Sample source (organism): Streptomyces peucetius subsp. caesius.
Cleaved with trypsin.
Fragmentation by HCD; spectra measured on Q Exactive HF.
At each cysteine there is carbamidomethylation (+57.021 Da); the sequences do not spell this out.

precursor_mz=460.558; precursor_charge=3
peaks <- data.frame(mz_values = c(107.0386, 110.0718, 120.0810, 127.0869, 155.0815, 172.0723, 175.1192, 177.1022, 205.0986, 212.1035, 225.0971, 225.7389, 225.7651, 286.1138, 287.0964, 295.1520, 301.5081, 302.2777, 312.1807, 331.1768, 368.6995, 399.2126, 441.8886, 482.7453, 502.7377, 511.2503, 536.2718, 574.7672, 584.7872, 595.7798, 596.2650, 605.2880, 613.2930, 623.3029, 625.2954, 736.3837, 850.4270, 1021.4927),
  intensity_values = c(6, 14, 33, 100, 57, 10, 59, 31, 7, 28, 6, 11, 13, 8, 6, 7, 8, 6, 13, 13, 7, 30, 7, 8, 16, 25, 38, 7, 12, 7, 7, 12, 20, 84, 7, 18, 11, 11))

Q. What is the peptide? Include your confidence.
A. GPGFGNNISHSHR - 0.99

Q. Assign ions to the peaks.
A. a2 = 127.0869, y5 = 623.3029, y1 = 175.1192, b2 = 155.0815, y4 = 536.2718, Imm-F = 120.0810, GF-CO internal = 177.1022, y3 = 399.2126, b3 = 212.1035, y9 2+ = 511.2503, y11 2+ = 613.2930, y6 = 736.3837, y9-NH3 2+ = 502.7377, Imm-H = 110.0718, y2 = 312.1807, y10 2+ = 584.7872, y5-H2O = 605.2880, y7 = 850.4270, y9 = 1021.4927, GN internal = 172.0723, y8 2+ = 482.7453, GNN internal = 286.1138, y6 2+ = 368.6995, GF internal = 205.0986, y2-NH3 = 295.1520, SH internal = 225.0971

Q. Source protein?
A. Large ribosomal subunit protein bL28 (rpmB, A0ABY6ICA8), residues 11 to 23.